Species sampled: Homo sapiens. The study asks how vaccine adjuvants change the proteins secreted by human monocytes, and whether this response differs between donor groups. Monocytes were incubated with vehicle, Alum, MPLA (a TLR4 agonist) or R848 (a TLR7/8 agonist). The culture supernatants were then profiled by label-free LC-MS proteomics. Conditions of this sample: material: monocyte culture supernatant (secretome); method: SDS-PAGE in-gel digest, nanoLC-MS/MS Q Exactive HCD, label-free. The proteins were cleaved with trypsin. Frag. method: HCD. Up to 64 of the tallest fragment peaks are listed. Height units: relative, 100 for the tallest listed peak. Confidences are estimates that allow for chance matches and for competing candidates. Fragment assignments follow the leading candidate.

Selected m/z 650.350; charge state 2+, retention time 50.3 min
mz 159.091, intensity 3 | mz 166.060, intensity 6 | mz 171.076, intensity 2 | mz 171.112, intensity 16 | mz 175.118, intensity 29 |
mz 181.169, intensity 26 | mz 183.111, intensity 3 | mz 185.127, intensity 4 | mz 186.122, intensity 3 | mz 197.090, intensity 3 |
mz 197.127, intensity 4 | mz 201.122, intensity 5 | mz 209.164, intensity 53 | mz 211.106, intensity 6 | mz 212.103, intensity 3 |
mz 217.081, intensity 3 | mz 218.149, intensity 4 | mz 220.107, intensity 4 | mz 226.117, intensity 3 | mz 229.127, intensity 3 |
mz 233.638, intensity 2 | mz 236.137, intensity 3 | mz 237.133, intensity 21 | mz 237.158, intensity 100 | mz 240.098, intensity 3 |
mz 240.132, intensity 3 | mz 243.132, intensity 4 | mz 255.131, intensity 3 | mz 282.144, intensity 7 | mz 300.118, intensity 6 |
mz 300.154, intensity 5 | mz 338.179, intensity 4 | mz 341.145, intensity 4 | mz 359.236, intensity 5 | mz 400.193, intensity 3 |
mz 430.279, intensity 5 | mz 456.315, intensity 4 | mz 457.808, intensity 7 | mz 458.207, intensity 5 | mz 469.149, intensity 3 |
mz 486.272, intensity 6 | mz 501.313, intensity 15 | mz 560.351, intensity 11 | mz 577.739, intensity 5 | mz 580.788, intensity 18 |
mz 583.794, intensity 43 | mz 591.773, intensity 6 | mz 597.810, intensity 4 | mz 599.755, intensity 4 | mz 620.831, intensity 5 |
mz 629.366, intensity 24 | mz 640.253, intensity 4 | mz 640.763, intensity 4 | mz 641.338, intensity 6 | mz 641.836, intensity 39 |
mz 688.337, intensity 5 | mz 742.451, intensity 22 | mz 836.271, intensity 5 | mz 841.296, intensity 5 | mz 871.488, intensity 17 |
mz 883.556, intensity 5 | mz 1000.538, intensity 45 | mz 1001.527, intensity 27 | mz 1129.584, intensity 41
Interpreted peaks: {"y1": 175.118, "y3": 359.236, "y4": 430.279, "y5": 501.313, "y6": 629.366, "y7": 742.451, "y8": 871.488, "y9": 1000.538, "y10": 1129.584, "b1": 171.112, "b2": 300.154, "b6++": 400.193, "y2-NH3": 229.127, "b2-H2O": 282.144, "parent-H2O++": 641.338, "parent-NH3++": 641.836}
Possible identities:
* (ac)-KEEELQAALAR (0.99)
Modifications: acetylation on the N-terminus; Explained intensity: 38%